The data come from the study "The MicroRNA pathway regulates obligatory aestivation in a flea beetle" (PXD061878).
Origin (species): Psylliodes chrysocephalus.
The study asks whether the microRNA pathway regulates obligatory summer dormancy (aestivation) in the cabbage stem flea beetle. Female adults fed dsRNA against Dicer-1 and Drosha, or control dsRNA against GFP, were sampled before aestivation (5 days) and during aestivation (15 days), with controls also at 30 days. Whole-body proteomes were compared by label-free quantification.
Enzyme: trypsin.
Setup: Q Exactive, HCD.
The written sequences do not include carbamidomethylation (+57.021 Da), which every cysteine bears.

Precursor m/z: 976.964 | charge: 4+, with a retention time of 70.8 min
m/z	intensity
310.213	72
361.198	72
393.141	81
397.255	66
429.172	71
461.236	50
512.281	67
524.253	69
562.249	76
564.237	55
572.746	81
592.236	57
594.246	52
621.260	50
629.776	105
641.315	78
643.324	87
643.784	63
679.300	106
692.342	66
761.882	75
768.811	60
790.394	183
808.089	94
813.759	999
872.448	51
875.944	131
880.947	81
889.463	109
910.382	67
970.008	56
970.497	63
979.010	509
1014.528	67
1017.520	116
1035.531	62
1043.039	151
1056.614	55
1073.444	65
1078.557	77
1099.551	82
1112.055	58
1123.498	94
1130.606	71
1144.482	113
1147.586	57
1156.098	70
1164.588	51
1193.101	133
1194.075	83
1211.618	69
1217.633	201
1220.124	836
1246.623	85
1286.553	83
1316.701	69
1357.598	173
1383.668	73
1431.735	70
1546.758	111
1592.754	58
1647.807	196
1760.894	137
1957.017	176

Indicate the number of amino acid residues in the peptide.
Number of residues: 36.

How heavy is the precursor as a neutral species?
From (m/z − 1.00728) × 4 we get 3903.827 Da.

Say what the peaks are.
397.255 = y3, 512.281 = y4, 643.324 = y5, 790.394 = y6, 889.463 = y7, 1017.520 = y8, 1130.606 = y9, 1217.633 = y10, 1316.701 = y11, 1431.735 = y12, 1546.758 = y13, 1647.807 = y14, 1760.894 = y15, 880.947 = y15^2+, 1957.017 = y17, 979.010 = y17^2+, 1014.528 = y18^2+, 1043.039 = y19^2+, 1078.557 = y20^2+, 1164.588 = y22^2+, 1193.101 = y23^2+, 1123.498 = b10, 562.249 = b10^2+, 1286.553 = b11, 643.784 = b11^2+, 1357.598 = b12, 679.300 = b12^2+, 970.008 = y17-H2O^2+, 970.497 = y17-NH3^2+, 310.213 = int(PVL), 393.141 = int(YGGD), 641.315 = int(PVLTDD)

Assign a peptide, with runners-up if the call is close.
VNPSQTHNNMYAYGGDAGAPVLTDDVSLQVFMDHLK 0.99

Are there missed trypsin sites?
The peptide contains none.

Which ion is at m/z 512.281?
It is y4 at m/z 512.281: the last 4 residues (DHLK), charge 1+.

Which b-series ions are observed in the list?
b10, b11 and b12.